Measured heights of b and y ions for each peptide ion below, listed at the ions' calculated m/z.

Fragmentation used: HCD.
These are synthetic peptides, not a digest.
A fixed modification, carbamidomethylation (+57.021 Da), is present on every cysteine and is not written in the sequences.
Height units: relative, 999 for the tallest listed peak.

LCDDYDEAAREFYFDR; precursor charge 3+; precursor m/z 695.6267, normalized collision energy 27
175.119   72 "y1"
274.122   155 "b2"
290.146   4 "y2"
389.149   18 "b3"
437.214   10 "y3"
504.176   18 "b4"
516.749   7 "y7(2+)"
552.267   14 "y8(2+)"
587.786   54 "y9(2+)"
600.278   15 "y4"
652.307   113 "y10(2+)"
669.767   3 "b11(2+)"
709.820   104 "y11(2+)"
747.346   16 "y5"
782.266   2 "b6"
791.352   200 "y12(2+)"
848.866   232 "y13(2+)"
876.389   10 "y6"
898.367   15 "b14(2+)"
906.379   999 "y14(2+)"
986.394   508 "y15(2+)"

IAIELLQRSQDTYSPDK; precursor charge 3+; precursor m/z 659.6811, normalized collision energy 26
147.113   33 "y1"
185.128   339 "b2"
262.140   10 "y2"
298.213   72 "b3"
359.193   123 "y3"
427.255   114 "b4"
446.225   57 "y4"
469.295   23 "b8(2+)"
477.214   3 "y8(2+)"
512.811   7 "b9(2+)"
540.339   52 "b5"
576.840   7 "b10(2+)"
598.781   119 "y10(2+)"
609.288   20 "y5"
634.354   6 "b11(2+)"
653.423   18 "b6"
662.810   230 "y11(2+)"
684.878   4 "b12(2+)"
710.336   87 "y6"
719.352   441 "y12(2+)"
775.894   623 "y13(2+)"
781.482   6 "b7"
809.925   4 "b14(2+)"
825.362   57 "y7"
840.415   891 "y14(2+)"
896.957   999 "y15(2+)"
932.476   585 "y16(2+)"
937.583   3 "b8"
953.421   11 "y8"
1040.453   32 "y9"
1196.554   5 "y10"
1324.613   4 "y11"
1437.697   2 "y12"

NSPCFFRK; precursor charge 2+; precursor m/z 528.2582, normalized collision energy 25
147.113   13 "y1"
202.082   173 "b2"
299.135   9 "b3"
303.214   14 "y2"
379.194   4 "y5(2+)"
427.721   999 "y6(2+)"
450.282   21 "y3"
455.205   13 "b7(2+)"
459.166   3 "b4"
471.237   154 "y7(2+)"
597.351   39 "y4"
757.381   36 "y5"
854.434   448 "y6"
909.404   9 "b7"
941.466   3 "y7"

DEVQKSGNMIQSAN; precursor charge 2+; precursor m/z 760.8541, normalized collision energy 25
133.061   999 "y1"
204.098   403 "y2"
245.077   913 "b2"
291.130   683 "y3"
344.145   491 "b3"
419.188   850 "y4"
429.701   9 "b8(2+)"
472.204   297 "b4"
495.221   242 "b9(2+)"
532.273   224 "y5"
551.763   255 "b10(2+)"
589.285   126 "y11(2+)"
600.299   136 "b5"
615.793   291 "b11(2+)"
638.819   208 "y12(2+)"
659.309   425 "b12(2+)"
663.313   90 "y6"
687.331   160 "b6"
694.827   100 "b13(2+)"
744.352   89 "b7"
777.356   29 "y7"
834.377   45 "y8"
858.395   212 "b8"
921.409   120 "y9"
989.436   430 "b9"
1049.504   269 "y10"
1102.520   596 "b10"
1177.563   119 "y11"
1230.578   328 "b11"
1276.631   31 "y12"
1317.610   64 "b12"
1388.647   27 "b13"

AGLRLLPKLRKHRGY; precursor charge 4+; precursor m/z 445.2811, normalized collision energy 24
129.066   15 "b2"
182.081   43 "y1"
199.629   9 "b4(2+)"
256.171   33 "b5(2+)"
310.519   4 "y7(3+)"
312.713   82 "b6(2+)"
361.240   15 "b7(2+)"
385.568   437 "y9(3+)"
398.251   27 "b4"
416.287   6 "b11(3+)"
423.263   17 "y10(3+)"
465.275   97 "y7(2+)"
511.335   139 "b5"
512.991   18 "y12(3+)"
529.323   102 "y8(2+)"
550.686   74 "y13(3+)"
569.693   319 "y14(3+)"
577.849   999 "y9(2+)"
624.419   136 "b6"
634.391   9 "y10(2+)"
690.933   5 "y11(2+)"

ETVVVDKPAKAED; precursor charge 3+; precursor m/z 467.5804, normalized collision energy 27
134.045   75 "y1"
231.098   86 "b2"
263.087   40 "y2"
315.658   111 "y6(2+)"
330.166   25 "b3"
334.124   34 "y3"
379.706   206 "y7(2+)"
437.219   274 "y8(2+)"
462.219   66 "y4"
486.753   999 "y9(2+)"
533.257   70 "y5"
536.288   658 "y10(2+)"
585.822   150 "y11(2+)"
630.309   691 "y6"
636.346   27 "y12(2+)"
758.404   73 "y7"
873.431   122 "y8"
972.500   46 "y9"

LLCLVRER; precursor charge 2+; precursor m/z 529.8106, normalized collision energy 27
175.119   910 "y1"
227.175   455 "b2"
387.206   217 "b3"
416.727   859 "y6(2+)"
473.269   225 "y7(2+)"
500.290   167 "b4"
755.460   246 "b6"
832.446   246 "y6"
884.502   999 "b7"

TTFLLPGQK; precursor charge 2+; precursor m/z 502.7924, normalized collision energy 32
147.113   21 "y1"
203.103   208 "b2"
271.668   5 "y5(2+)"
275.171   29 "y2"
328.211   2 "y6(2+)"
332.193   38 "y3"
350.171   59 "b3"
401.745   15 "y7(2+)"
429.246   999 "y4"
463.255   30 "b4"
542.330   323 "y5"
576.339   3 "b5"
655.414   230 "y6"
802.482   361 "y7"
903.530   21 "y8"

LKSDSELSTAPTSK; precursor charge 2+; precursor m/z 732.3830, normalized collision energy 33
147.113   105 "y1"
234.145   258 "y2"
242.186   459 "b2"
329.218   100 "b3"
432.245   999 "y4"
444.245   94 "b4"
503.282   297 "y5"
604.330   122 "y6"
675.841   383 "y13(2+)"
691.362   309 "y7"
804.446   224 "y8"
933.489   76 "y9"
1020.521   186 "y10"
1135.548   224 "y11"
1222.580   791 "y12"

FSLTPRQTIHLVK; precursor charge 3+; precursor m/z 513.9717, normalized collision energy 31
147.113   101 "y1"
235.108   153 "b2"
246.181   92 "y2"
359.265   63 "y3"
496.324   53 "y4"
522.795   14 "b9(2+)"
546.338   221 "y9(2+)"
591.325   56 "b10(2+)"
596.862   249 "y10(2+)"
653.404   685 "y11(2+)"
696.920   999 "y12(2+)"
1044.584   15 "b9"
1091.668   9 "y9"